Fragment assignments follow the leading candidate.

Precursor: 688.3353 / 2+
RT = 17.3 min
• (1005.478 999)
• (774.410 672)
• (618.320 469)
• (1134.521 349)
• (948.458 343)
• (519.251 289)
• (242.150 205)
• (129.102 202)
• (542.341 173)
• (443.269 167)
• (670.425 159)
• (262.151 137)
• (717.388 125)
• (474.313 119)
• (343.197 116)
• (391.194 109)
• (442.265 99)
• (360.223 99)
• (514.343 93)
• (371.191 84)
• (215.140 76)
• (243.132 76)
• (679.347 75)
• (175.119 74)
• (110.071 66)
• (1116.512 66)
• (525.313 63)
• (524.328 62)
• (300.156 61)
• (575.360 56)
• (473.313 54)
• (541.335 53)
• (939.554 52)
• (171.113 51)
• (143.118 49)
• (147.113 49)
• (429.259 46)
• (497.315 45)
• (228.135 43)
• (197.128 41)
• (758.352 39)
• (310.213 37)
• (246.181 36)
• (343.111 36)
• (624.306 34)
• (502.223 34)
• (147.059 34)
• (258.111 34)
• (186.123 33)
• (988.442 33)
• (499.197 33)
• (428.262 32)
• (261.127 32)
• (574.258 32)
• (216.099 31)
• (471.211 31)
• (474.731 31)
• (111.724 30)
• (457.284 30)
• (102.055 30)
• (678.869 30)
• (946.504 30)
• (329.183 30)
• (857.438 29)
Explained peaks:
102.06: imm(E)
143.12: GL-CO internal
171.11: GL internal
175.12: y1
215.14: LE-CO internal
228.14: VQ internal
242.15: b3
243.13: LE internal
262.15: y2
300.16: GLE internal
343.20: a4
371.19: b4
391.19: y3
474.73: y8++
502.22: y4-NH3
519.25: y4
618.32: y5
624.31: y11++
717.39: y6
758.35: b8
774.41: y7
948.46: y8
1005.48: y9
1116.51: y10-H2O
1134.52: y10
Putative peptide: AGLEGC[+71.0371]GVVQESR
Certainty: 0.90
Chemical formula: C55H94N18O21S; Calculated monoisotopic mass: 1374.6562 Da; Mass error: -0.1 ppm; Bonds covered: 11 of 12; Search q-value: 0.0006; Protein match: enoyl-[acyl-carrier-protein] reductase (Amuc_1190, B2URD0); Location: 67-79; Measured neutral mass: 1374.656 Da

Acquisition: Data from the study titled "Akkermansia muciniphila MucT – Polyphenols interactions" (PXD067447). This sample is of Akkermansia muciniphila ATCC BAA-835 origin. Digested with trypsin. The instrument was Orbitrap Exploris 480, and the fragmentation method was HCD.